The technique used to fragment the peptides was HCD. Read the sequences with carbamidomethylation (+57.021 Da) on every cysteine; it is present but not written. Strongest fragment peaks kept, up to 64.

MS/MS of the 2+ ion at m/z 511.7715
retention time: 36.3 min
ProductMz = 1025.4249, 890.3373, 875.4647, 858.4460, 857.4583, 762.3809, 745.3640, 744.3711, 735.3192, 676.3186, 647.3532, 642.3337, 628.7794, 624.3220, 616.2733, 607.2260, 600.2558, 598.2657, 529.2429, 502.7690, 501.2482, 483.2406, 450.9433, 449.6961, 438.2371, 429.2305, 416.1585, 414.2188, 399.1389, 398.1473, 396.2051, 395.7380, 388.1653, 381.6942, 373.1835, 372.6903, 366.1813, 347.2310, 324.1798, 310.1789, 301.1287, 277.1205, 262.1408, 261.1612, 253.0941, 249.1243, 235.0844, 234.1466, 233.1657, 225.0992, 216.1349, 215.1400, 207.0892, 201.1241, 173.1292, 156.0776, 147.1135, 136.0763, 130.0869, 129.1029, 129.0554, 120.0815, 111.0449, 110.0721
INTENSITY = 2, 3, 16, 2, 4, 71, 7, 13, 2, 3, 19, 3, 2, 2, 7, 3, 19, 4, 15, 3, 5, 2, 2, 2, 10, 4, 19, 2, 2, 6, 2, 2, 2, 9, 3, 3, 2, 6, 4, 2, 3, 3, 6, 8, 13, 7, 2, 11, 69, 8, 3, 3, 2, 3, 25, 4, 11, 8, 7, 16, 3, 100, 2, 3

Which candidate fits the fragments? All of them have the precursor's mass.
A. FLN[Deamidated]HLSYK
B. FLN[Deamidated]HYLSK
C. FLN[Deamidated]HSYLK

The peptide is FLN[Deamidated]HYLSK (B).

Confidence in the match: 0.99
Ion assignments: 120.0815 [F immonium], 762.3809 [y6], 233.1657 [a2], 173.1292 [internal-LS-CO], 416.1585 [internal-N[Deamidated]HY], 647.3532 [y5], 875.4647 [y7], 129.1029 [y1-H2O], 529.2429 [internal-LN[Deamidated]HY], 744.3711 [y6-H2O], 253.0941 [internal-N[Deamidated]H], 234.1466 [y2], 147.1135 [y1], 438.2371 [y7^2+], 381.6942 [y6^2+], 261.1612 [b2], 225.0992 [internal-N[Deamidated]H-CO], 136.0763 [Y immonium], 130.0869 [y1-NH3], 347.2310 [y3], 501.2482 [internal-HYLS], 429.2305 [y7-H2O^2+], 324.1798 [y5^2+], 857.4583 [y7-H2O], 216.1349 [y2-H2O], 373.1835 [y6-NH3^2+], 372.6903 [y6-H2O^2+], 201.1241 [internal-LS], 301.1287 [internal-HY], 676.3186 [b5], 110.0721 [H immonium], 502.7690 [precursor-H2O^2+], 366.1813 [internal-LN[Deamidated]H], 414.2188 [internal-HYL], 858.4460 [y7-NH3]